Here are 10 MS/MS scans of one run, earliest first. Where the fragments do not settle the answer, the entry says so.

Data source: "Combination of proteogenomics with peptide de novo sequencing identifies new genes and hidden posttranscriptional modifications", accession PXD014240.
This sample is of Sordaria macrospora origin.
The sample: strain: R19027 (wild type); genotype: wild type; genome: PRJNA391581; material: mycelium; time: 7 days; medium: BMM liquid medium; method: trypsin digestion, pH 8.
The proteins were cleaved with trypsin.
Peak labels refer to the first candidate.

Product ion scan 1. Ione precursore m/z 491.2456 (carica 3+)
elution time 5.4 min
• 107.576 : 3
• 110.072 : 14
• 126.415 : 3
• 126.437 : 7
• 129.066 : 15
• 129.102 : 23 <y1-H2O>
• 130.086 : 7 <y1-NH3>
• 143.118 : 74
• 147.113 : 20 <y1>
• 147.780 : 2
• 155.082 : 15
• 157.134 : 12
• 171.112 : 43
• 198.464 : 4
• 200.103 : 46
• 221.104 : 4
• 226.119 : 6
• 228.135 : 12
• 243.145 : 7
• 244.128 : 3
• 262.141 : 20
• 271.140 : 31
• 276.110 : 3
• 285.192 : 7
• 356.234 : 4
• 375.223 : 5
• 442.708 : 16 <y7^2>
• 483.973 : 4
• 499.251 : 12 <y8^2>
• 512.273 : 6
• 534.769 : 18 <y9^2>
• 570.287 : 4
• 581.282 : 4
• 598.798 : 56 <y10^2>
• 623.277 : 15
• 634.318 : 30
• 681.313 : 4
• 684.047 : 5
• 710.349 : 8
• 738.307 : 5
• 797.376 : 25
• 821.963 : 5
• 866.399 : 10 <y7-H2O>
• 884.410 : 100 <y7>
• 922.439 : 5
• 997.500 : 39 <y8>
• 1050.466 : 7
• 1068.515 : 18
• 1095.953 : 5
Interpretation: AFGQALDFVW[Dioxidation]ASK
Match confidence: less likely, 35%
Observed mass: 1470.715 Da

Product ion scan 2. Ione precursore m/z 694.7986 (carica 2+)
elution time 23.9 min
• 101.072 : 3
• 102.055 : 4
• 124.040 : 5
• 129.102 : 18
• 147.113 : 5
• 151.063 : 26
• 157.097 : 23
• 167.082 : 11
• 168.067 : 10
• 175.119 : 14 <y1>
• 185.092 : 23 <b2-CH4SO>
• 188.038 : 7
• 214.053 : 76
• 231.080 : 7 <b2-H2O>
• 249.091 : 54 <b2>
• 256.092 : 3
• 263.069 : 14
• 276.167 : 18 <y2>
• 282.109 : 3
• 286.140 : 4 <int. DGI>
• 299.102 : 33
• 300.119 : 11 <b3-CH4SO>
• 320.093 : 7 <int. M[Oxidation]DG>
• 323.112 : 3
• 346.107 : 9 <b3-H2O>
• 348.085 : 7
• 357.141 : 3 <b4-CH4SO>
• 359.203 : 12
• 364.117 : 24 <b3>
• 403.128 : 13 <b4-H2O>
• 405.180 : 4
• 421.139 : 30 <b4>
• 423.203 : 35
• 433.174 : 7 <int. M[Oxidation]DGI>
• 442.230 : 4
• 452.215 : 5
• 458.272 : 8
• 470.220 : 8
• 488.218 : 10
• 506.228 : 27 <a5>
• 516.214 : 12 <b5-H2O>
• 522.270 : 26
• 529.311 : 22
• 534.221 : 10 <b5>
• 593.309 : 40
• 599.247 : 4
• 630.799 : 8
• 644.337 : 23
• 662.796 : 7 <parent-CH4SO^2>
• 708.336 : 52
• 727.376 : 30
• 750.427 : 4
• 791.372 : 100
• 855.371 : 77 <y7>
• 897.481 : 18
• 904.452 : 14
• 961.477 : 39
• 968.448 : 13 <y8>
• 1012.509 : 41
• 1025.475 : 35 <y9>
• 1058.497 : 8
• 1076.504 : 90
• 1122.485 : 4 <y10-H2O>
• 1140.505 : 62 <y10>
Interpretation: TM[Oxidation]DGIMDAVM[Dioxidation]TR
Match confidence: about even, 60%
Could also be: TM[Oxidation]DGIM[Dioxidation]DAVMTR, less likely, 25%
The peaks do not settle the modification site.
Observed mass: 1387.583 Da

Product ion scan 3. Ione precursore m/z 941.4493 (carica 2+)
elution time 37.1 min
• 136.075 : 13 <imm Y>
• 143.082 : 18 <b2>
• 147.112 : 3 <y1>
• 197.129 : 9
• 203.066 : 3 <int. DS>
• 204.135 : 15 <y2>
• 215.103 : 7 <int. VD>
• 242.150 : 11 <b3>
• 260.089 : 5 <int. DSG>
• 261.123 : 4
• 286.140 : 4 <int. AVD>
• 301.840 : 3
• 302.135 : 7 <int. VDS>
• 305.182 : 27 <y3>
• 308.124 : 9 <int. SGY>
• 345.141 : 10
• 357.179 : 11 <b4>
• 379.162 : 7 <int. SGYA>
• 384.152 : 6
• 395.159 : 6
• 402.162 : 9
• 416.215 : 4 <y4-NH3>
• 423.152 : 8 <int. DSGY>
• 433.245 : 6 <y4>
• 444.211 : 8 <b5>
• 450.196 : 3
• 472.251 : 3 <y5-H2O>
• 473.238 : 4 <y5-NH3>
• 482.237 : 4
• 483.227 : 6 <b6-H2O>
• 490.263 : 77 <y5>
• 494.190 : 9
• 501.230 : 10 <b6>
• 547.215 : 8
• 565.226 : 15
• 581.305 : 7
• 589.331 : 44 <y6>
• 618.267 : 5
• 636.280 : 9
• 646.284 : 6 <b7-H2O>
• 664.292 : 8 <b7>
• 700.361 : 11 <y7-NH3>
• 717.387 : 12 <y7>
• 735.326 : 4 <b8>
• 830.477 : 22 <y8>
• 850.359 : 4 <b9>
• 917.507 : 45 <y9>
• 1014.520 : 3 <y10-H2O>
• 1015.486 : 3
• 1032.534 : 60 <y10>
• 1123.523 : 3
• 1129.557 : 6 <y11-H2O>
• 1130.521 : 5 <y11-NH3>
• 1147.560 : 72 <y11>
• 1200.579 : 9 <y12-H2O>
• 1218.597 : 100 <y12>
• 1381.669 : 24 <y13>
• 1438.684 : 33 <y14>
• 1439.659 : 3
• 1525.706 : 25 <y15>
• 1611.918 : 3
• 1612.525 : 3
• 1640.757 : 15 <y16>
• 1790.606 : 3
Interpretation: AAVDSGYADN[Deamidated]SLQVGQTGK
Match confidence: almost certain, 99%
PTMs: deamidation on N10 | Theoretical neutral mass: 1880.8752 Da | Precursor error: +4.7 ppm | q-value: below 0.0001 | Observed mass: 1880.884 Da | Stretches of unproven order: none

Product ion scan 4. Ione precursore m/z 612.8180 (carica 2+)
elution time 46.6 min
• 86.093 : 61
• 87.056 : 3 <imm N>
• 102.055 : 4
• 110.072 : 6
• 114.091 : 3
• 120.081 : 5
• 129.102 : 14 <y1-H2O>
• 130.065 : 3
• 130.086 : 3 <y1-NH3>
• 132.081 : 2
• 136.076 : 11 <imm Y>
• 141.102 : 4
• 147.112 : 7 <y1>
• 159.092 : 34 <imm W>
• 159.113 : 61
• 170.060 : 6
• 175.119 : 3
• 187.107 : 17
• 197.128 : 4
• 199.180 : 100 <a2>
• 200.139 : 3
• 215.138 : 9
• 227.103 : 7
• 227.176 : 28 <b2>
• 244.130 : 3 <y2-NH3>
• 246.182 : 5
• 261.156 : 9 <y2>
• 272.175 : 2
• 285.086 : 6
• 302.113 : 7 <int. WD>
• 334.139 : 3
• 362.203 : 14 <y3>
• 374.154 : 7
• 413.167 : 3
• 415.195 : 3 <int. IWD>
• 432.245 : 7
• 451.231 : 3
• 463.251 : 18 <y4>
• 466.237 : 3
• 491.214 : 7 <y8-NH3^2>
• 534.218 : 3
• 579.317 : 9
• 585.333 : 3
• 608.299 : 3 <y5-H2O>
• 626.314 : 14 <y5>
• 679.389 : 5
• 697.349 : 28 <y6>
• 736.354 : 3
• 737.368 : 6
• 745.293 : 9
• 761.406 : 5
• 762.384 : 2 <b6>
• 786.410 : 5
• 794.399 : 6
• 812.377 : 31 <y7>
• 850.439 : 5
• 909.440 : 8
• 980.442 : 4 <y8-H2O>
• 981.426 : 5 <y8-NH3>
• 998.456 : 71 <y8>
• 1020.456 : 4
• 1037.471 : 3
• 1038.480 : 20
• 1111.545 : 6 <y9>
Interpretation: IIWDAYTTNK
Match confidence: almost certain, 99%
PTMs: none | Theoretical neutral mass: 1223.6186 Da | Precursor error: +2.3 ppm | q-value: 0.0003 | Observed mass: 1223.621 Da | Stretches of unproven order: none

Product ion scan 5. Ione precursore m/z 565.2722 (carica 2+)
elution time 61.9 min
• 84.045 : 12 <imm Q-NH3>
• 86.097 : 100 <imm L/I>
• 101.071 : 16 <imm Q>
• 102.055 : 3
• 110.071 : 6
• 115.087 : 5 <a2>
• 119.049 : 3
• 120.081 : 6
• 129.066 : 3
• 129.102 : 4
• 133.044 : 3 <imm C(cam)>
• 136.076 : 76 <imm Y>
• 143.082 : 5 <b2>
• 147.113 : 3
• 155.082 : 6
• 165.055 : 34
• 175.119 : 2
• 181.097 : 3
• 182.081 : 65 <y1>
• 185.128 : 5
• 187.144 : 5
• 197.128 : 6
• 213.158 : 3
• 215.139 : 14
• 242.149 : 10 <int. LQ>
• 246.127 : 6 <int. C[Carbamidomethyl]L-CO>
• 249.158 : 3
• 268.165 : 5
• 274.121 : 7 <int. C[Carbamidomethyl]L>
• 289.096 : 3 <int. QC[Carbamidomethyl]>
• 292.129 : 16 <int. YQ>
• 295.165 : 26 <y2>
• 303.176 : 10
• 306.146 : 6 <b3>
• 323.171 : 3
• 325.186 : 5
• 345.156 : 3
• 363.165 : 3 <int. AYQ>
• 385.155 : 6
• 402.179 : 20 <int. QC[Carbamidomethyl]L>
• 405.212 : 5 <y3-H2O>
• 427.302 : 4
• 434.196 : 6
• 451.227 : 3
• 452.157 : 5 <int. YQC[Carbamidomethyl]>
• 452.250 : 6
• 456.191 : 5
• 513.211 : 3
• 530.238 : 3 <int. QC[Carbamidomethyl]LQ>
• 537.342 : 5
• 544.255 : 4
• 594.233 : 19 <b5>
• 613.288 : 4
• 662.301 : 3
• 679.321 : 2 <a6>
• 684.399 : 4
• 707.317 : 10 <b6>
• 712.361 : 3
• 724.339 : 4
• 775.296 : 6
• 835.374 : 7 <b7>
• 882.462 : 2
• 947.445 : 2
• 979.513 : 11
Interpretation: AAYQC[Carbamidomethyl]LQLY
Match confidence: almost certain, 99%
PTMs: carbamidomethylation on C5 | Theoretical neutral mass: 1128.5274 Da | Precursor error: +2.2 ppm | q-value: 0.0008 | Observed mass: 1128.530 Da | Stretches of unproven order: Q4-C5

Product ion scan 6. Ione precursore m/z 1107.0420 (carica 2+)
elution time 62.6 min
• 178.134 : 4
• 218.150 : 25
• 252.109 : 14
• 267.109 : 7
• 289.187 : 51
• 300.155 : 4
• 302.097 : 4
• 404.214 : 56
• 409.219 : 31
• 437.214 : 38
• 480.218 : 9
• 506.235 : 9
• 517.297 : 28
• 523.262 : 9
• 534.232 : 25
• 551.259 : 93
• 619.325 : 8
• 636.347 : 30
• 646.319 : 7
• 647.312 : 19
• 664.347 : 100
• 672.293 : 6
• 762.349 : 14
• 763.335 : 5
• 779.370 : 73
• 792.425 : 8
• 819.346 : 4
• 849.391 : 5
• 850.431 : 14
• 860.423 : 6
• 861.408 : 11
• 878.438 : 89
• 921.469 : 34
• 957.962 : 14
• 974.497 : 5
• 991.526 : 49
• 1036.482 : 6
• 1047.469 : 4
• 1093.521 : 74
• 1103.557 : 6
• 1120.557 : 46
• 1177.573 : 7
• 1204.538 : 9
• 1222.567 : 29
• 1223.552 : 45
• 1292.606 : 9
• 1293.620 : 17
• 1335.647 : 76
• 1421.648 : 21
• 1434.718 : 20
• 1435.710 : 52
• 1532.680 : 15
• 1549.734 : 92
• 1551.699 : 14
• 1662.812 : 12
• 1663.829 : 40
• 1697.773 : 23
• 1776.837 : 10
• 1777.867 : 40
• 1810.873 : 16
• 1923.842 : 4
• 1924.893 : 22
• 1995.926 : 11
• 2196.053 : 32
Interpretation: unidentified
Observed mass: 2212.069 Da

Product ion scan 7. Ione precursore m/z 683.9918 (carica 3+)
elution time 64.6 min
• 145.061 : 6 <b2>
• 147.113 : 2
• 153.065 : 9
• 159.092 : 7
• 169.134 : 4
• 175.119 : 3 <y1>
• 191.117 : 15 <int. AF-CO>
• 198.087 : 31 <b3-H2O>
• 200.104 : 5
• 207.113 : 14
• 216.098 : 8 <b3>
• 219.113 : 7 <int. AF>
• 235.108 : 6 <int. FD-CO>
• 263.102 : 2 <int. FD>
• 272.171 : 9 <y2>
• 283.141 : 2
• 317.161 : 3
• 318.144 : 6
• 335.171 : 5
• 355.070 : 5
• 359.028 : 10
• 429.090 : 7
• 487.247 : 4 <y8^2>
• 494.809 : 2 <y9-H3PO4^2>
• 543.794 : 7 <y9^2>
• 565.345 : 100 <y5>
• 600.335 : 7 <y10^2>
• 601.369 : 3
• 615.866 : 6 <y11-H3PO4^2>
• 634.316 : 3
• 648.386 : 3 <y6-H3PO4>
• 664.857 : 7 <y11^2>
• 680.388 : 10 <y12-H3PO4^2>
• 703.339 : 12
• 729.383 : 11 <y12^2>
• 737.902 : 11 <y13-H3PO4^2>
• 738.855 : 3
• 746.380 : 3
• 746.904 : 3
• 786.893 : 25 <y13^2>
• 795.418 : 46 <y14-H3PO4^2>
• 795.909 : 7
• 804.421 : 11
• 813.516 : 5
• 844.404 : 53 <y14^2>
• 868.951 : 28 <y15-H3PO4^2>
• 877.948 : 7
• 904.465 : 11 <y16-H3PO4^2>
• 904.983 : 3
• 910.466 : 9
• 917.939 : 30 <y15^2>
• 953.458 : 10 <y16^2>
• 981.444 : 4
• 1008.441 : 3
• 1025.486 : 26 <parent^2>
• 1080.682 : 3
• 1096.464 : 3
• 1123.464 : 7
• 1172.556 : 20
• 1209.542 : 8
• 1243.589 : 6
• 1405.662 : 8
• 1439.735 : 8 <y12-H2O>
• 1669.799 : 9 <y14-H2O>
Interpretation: GSAFDDEELLART[Phospho]PPVPR
Match confidence: highly likely, 95%
PTMs: phosphorylation on T13 | Theoretical neutral mass: 2048.9568 Da | Precursor error: -1.6 ppm | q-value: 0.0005 | Observed mass: 2048.954 Da | Stretches of unproven order: G1-S2, A11-T13, P14-V16

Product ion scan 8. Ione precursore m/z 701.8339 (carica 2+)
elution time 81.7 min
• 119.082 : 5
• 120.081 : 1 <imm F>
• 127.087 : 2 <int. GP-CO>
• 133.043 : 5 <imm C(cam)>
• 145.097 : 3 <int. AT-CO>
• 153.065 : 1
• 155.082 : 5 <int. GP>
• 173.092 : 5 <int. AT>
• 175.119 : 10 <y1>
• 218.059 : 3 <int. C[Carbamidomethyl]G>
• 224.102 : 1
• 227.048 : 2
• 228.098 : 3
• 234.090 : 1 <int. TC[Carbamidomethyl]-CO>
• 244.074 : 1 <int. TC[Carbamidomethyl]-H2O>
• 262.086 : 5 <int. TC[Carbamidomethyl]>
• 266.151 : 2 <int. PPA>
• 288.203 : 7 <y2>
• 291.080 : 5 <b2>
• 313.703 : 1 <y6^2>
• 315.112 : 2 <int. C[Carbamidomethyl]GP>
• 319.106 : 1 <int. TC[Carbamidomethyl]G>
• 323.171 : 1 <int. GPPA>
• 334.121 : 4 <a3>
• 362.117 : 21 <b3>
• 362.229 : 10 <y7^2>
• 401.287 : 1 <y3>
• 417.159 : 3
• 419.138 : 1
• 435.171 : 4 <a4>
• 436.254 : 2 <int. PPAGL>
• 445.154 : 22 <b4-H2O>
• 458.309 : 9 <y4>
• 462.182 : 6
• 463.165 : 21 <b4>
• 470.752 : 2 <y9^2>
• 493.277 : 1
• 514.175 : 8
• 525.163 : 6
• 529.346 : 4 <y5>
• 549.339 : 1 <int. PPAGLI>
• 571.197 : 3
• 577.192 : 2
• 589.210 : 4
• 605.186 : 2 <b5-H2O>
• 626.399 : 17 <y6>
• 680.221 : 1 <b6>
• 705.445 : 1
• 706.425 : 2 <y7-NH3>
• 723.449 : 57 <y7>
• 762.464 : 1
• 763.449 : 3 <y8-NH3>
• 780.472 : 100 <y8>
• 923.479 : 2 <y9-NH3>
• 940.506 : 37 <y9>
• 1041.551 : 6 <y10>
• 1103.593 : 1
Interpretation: C[Pyro-carbamidomethyl]FATC[Carbamidomethyl]GPPAGLIR
Match confidence: more likely than not, 75%
Observed mass: 1401.653 Da

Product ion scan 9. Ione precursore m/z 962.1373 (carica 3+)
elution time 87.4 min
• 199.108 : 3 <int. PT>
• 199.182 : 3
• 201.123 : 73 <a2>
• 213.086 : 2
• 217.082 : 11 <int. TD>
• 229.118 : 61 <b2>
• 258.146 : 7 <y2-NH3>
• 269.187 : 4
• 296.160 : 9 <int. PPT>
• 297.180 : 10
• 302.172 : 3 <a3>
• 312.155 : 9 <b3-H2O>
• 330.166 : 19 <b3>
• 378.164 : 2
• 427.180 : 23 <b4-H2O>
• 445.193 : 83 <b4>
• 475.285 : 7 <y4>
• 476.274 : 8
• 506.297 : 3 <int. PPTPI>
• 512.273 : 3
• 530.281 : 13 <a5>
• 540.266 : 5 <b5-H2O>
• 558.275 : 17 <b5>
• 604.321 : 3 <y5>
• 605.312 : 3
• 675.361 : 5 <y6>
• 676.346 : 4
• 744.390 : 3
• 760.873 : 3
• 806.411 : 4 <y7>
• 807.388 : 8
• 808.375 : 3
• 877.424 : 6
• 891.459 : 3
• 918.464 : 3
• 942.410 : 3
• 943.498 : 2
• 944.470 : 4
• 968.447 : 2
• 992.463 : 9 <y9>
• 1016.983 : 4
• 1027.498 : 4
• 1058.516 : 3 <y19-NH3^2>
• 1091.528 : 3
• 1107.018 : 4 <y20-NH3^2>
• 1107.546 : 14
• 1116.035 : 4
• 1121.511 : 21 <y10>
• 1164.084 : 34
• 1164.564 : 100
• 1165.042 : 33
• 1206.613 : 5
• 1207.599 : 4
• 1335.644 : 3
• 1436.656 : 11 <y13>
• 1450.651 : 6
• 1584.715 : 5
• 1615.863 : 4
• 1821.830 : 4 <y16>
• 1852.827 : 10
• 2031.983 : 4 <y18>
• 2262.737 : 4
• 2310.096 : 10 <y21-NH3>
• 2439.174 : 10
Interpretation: DITDLPPTPITHFSEVEN[Deamidated]AMAETVQK
Match confidence: about even, 50%
Could also be: DITDLPPTPITHFSEVENAMAETVQ[Deamidated]K, less likely, 35%
The peaks do not settle the modification site.
Observed mass: 2883.390 Da

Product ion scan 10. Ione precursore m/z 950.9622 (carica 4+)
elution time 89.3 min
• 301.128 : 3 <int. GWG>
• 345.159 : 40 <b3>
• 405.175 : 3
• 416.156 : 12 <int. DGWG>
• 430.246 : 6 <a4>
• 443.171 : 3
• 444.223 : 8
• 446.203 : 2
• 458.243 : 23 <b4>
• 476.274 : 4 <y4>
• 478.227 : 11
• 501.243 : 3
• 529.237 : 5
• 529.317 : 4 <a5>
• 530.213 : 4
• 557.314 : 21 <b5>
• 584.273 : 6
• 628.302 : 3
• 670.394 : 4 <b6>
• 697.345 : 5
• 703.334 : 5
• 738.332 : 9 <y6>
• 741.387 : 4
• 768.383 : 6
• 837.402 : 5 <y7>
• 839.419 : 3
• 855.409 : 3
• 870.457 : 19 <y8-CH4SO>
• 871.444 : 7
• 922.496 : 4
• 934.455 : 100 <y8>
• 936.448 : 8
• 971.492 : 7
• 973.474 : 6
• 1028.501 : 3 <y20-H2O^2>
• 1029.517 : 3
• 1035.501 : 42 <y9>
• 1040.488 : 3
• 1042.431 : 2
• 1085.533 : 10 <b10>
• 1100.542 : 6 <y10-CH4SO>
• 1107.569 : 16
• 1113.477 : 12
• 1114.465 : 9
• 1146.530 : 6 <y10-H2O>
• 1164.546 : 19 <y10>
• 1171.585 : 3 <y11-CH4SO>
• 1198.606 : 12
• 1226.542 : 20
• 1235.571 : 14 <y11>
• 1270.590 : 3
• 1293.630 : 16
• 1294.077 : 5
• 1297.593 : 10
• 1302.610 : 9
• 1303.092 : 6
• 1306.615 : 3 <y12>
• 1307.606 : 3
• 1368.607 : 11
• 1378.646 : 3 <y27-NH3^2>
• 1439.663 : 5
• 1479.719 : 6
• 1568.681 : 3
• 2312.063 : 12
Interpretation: AC[Carbamidomethyl]LIVIDGWGIPSEESPKN[Deamidated]GDAIAAAETPVM[Oxidation]DELSK
Match confidence: highly likely, 90%
PTMs: carbamidomethylation on C2, deamidation on N19 and oxidation on M31 | Theoretical neutral mass: 3799.8172 Da | Precursor error: +0.6 ppm | Observed mass: 3799.820 Da | Stretches of unproven order: A1-L3, D7-G10, I11-A24, M31-D32, E33-K36